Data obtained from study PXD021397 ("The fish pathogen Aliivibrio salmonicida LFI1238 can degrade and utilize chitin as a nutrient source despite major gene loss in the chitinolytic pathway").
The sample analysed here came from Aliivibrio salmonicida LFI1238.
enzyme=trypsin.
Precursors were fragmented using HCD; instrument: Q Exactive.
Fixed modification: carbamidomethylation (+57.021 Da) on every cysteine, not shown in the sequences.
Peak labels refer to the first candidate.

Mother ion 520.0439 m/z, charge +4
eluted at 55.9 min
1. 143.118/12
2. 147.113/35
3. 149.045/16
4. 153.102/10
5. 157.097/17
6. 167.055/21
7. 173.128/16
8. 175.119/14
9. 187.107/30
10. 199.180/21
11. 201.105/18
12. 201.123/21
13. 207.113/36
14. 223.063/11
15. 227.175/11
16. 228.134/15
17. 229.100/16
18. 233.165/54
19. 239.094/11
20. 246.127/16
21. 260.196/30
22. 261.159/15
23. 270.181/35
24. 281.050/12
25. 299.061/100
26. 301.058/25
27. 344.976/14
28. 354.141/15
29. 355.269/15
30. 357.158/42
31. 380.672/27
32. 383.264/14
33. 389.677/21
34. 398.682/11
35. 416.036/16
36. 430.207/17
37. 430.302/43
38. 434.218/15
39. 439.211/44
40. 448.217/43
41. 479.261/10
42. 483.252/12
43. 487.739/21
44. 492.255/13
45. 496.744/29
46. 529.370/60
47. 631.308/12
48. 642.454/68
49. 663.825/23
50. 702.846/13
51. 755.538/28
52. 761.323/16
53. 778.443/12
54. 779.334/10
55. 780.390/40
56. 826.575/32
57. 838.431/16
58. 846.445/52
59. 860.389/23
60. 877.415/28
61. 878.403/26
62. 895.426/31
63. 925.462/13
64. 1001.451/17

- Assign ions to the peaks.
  {"y1 +K": 147.113, "y2 +L": 260.196, "y4 +GL": 430.302, "y5 +V": 529.370, "y6 +L": 642.454, "y7 +L": 755.538, "y8 +A": 826.575, "b8++": 398.682, "b9 +V": 895.426, "b9++": 448.217, "b10++ +P": 496.744, "y3-H2O": 355.269, "b4-H2O": 354.141, "b8-NH3": 779.334, "b8-H2O++": 389.677, "b9-H2O": 877.415, "b9-NH3": 878.403, "b9-H2O++": 439.211, "b10-H2O++": 487.739, "int LVG": 270.181, "int PMQ": 357.158, "int LLVG": 383.264}

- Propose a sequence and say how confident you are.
    QGADLHSSVPMQALLVGLLK - 0.99

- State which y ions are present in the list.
  y1, y2, y4, y5, y6, y7 and y8.